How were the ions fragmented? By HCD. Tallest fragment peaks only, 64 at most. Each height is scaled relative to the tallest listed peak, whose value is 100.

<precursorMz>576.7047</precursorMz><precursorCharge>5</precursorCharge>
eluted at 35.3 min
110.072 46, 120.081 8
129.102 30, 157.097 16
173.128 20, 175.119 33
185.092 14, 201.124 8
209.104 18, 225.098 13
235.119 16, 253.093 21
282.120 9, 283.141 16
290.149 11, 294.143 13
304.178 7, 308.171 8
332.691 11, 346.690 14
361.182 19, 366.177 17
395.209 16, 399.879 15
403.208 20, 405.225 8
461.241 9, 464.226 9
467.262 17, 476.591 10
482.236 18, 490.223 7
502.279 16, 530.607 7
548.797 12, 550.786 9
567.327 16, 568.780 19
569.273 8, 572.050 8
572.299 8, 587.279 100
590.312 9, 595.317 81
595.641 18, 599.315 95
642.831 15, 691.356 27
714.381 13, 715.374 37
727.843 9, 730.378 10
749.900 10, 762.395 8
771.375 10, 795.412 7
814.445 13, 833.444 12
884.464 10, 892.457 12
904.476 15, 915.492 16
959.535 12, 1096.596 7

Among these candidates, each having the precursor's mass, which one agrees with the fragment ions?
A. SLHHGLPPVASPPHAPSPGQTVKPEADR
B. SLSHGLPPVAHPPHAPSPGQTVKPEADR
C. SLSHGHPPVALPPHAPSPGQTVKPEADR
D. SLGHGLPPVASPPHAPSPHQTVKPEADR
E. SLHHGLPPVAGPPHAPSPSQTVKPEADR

It is B, SLSHGLPPVAHPPHAPSPGQTVKPEADR. b and y ions matched to peaks: 25 for A, 29 for B, 26 for C, 11 for D and 10 for E.

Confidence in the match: 99%
Peak annotations:
y1	175.119
y2	290.149
y3	361.182
y4	490.223
y5	587.279
y5++	294.143
y6	715.374
y7	814.445
y8	915.492
y10++	550.786
y11++	599.315
y11+++	399.879
y12++	642.831
y13++	691.356
y13+++	461.241
y15++	795.412
y15+++	530.607
y17++	892.457
y22+++	762.395
b2	201.124
b5	482.236
b6	595.317
b7++	346.690
b10	959.535
b11	1096.596
b11++	548.797
b14++	714.381
b14+++	476.591
b15++	749.900
y5-H2O	569.273
y11-H2O++	590.312
b5-H2O	464.226
a2	173.128
a6	567.327
int(PS-CO)	157.097
int(PS)	185.092
int(AH)	209.104
int(SH)	225.098
int(HP)	235.119
int(SHG)	282.120
int(PGQ)	283.141
int(HGL)	308.171
int(AHPP)	403.208
int(HGLP)	405.225
int(PPVAH)	502.279
imm H	110.072